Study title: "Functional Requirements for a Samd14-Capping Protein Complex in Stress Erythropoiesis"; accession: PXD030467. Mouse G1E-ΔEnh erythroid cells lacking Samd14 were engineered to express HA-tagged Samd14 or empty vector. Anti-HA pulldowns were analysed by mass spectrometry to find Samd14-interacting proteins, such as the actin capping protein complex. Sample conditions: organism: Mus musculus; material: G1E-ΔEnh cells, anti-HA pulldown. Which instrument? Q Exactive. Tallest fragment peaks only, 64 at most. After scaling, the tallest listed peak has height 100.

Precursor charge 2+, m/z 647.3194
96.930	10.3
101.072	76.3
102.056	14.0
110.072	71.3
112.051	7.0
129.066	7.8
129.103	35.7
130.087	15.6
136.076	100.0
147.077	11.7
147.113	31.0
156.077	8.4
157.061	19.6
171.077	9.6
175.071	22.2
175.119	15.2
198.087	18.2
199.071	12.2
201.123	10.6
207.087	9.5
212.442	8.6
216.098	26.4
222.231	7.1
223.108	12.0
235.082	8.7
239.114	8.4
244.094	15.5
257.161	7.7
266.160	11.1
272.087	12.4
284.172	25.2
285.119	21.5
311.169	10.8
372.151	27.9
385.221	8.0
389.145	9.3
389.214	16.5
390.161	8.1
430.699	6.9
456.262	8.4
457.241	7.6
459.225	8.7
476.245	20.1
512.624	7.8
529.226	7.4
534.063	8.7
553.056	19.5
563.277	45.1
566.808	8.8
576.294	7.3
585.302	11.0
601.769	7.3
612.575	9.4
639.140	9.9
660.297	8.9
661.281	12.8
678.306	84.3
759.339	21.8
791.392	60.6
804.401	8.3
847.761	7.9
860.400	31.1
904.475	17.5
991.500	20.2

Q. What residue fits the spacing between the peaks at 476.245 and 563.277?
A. Gap 87.032: serine (S), residue mass 87.032.

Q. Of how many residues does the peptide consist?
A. Residue count: 12.

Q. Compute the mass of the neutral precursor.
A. The neutral mass is 1292.624 Da, from (m/z − 1.00728) × 2.

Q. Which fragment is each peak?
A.
147.113 y1
389.214 y3
476.245 y4
563.277 y5
678.306 y6
791.392 y7
904.475 y8
991.500 y9
175.071 b2
390.161 b4
129.103 y1-H2O
130.087 y1-NH3
257.161 y2-H2O
459.225 y4-NH3
660.297 y6-H2O
661.281 y6-NH3
157.061 b2-H2O
285.119 b3-H2O
372.151 b4-H2O
147.077 a2
101.072 immonium Q

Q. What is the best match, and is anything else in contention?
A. SSQSLLN[Deamidated]SSNQK, high, 99%

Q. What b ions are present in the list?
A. b2 and b4.

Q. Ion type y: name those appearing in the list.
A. y1, y3, y4, y5, y6, y7, y8 and y9.